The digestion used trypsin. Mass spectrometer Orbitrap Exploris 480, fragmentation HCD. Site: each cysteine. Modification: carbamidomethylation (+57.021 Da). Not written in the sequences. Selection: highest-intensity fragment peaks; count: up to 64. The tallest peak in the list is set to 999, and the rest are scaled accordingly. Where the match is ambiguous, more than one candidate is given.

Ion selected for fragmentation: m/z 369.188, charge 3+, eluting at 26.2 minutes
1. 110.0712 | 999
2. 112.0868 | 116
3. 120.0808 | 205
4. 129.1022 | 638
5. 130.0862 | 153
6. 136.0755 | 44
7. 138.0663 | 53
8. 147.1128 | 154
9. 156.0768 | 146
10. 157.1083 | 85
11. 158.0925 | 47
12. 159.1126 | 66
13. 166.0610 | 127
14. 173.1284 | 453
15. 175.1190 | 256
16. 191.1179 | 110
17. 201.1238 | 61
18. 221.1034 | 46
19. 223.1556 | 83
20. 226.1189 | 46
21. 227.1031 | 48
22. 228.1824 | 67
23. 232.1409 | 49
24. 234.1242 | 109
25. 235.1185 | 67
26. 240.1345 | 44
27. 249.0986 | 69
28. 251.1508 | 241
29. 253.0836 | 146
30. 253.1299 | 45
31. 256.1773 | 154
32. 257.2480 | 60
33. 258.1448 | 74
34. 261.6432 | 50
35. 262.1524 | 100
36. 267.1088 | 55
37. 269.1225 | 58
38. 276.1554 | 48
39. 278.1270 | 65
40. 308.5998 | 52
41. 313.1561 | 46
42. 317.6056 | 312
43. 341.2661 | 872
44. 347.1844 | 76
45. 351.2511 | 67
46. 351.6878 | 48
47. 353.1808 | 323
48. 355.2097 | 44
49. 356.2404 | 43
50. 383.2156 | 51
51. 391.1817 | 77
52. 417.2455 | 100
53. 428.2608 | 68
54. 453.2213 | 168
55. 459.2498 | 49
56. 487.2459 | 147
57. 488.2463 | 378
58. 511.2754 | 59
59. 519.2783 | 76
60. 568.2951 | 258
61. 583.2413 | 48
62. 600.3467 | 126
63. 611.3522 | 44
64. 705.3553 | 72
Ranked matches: {"SLAEHGQHAR": 0.99}
Modified residues: none
Molecular formula: C45H72N18O15
Monoisotopic mass: 1104.5425 Da
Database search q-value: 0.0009
Stretches of unproven order: S1-L2, A3-E4, H8-A9
Marked peaks:
y1	175.1190
y3	383.2156
y4	511.2754
y5	568.2951
y6	705.3553
y6++	353.1808
y8++	453.2213
b2	201.1238
y1-H2O	157.1083
y1-NH3	158.0925
a2	173.1284
imm(H)	110.0712
imm(R-NH3)	112.0868